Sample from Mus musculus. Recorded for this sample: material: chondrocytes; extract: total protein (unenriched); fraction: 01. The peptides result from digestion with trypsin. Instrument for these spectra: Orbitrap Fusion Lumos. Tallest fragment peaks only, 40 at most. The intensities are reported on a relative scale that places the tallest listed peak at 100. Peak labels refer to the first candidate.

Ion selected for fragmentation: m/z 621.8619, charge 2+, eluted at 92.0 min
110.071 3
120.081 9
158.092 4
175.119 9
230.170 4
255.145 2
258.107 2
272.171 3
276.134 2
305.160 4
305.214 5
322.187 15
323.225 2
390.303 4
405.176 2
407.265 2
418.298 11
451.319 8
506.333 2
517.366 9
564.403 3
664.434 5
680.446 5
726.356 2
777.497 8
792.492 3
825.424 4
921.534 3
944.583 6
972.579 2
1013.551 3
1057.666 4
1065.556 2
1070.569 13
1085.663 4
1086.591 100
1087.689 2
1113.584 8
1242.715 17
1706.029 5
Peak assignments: {"1242.72": "prec", "322.19": "y2", "418.30": "b1", "175.12": "y1", "120.08": "imm. F", "517.37": "b2", "664.43": "b3", "305.21": "whole tag", "825.42": "y6", "305.16": "y2-NH3", "390.30": "a1", "158.09": "y1-NH3", "921.53": "b5", "792.49": "b4", "405.18": "int FQE", "726.36": "y5"}
Potential peptides:
1. [TMTpro]-IVFQEFR (confidence 0.99)
Mods: a TMTpro tag on the N-terminus
Molecular formula: C53[13C]7H92N12[15N]2O14
Monoisotopic mass: 1241.7093 Da
Precursor error: -0.0 ppm
Bond coverage: 6 of 6
Residues whose order the peaks leave open: none